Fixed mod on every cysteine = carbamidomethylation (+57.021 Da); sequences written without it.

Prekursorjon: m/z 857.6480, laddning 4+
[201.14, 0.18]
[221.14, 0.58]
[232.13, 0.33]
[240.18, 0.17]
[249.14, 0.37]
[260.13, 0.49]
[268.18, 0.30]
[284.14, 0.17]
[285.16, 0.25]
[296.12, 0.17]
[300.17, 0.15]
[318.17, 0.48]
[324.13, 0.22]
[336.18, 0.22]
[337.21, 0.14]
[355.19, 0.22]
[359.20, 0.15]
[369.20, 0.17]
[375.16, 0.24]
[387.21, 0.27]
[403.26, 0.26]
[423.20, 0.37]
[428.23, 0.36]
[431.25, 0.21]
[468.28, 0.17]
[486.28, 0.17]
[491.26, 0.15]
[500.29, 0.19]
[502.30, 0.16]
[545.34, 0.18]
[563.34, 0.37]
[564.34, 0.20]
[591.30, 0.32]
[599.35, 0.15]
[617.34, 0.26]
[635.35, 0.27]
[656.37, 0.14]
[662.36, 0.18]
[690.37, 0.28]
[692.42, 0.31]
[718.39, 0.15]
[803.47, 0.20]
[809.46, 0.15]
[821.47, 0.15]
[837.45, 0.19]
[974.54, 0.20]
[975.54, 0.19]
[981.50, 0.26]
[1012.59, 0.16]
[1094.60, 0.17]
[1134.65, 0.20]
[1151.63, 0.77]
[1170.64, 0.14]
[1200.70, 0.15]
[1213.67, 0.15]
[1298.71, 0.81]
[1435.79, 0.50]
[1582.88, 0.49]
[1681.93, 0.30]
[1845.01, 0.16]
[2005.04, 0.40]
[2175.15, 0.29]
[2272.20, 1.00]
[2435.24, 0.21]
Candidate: TFSLADVCVYPGICYVFHFGLCEERYPK
Estimated confidence: 99%
Elemental formula: C158H227N37O43S3 | Monoisotopic mass: 3426.5876 Da | Precursor mass error: -7.2 ppm | Cleavages seen: 18 of 27 | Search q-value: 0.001 | Source protein: Glutathione S-transferase (Q6USB8) | Observed mass: 3426.563 Da
Ion assignments:
563.34	y4
692.42	y5
821.47	y6
981.50	y7
491.26	y7^2+
1094.60	y8
1151.63	y9
1298.71	y10
1435.79	y11
718.39	y11^2+
1582.88	y12
1681.93	y13
1845.01	y14
2005.04	y15
2175.15	y17
2272.20	y18
2435.24	y19
249.14	b2
336.18	b3
635.35	b6
545.34	y4-18
803.47	y6-18
1134.65	y9-17
431.25	b4-18
502.30	b5-18
617.34	b6-18
221.14	a2
318.17	b3-18 or b6^2+

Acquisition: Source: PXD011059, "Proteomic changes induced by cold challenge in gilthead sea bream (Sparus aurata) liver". Sample organism: Sparus aurata. Protease: trypsin. Analysis was carried out on Q-Tof Ultima. MS2 resolution: low (0.5 m/z tolerance).